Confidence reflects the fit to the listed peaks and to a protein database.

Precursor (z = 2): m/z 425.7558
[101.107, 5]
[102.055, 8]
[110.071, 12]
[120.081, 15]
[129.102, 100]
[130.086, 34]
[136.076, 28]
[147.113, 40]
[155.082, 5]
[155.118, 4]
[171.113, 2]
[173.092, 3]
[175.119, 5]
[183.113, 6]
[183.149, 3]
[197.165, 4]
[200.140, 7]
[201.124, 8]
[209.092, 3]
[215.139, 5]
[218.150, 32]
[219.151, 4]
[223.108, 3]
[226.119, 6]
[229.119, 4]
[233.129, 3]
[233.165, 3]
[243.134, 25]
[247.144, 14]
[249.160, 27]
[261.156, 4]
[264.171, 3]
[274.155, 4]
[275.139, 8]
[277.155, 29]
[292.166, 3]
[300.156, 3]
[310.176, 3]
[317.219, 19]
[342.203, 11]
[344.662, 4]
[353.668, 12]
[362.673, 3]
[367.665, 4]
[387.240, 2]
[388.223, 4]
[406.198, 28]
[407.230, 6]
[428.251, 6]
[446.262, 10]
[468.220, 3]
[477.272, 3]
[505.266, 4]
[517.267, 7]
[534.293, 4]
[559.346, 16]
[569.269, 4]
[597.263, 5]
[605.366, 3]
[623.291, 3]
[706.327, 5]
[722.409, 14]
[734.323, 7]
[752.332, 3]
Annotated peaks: y1 = 147.11, y2 = 218.15, y3 = 317.22, y4 = 446.26, y5 = 559.35, y6 = 722.41, b2 = 292.17, b4 = 534.29, y1-H2O = 129.10, y1-NH3 = 130.09, y2-H2O = 200.14, y2-NH3 = 201.12, y4-H2O = 428.25, b2-H2O = 274.16, b2-NH3 = 275.14, b3-H2O = 387.24, b3-NH3 = 388.22, b4-NH3 = 517.27, a1 = 101.11, a2 = 264.17, int(EVA) = 300.16, int(LEV) = 342.20, int(YLE) = 406.20, int(YLEV) = 505.27, imm(E) = 102.06, imm(Y) = 136.08, y2 M+1 = 219.15
Interpretation: KYLEVAK
Confidence: secure
Modifications: none
Precursor mass error: +1.2 ppm
Share of listed intensity explained: 62%
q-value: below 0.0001
Protein: Large ribosomal subunit protein uL1 (rplA, Q8RHI3)
Location: 8-14
Protein's organism: Fusobacterium nucleatum

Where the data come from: This one is from Fusobacterium nucleatum subsp. nucleatum ATCC 23726. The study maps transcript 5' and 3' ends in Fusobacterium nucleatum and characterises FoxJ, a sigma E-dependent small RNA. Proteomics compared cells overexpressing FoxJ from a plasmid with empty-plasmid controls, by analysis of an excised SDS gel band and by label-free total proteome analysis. Sample details: strain: ATCC 23726; material: cells; genome: NZ_CP028109.1. Cleaved with trypsin. MS/MS on Orbitrap Fusion, fragmentation by HCD.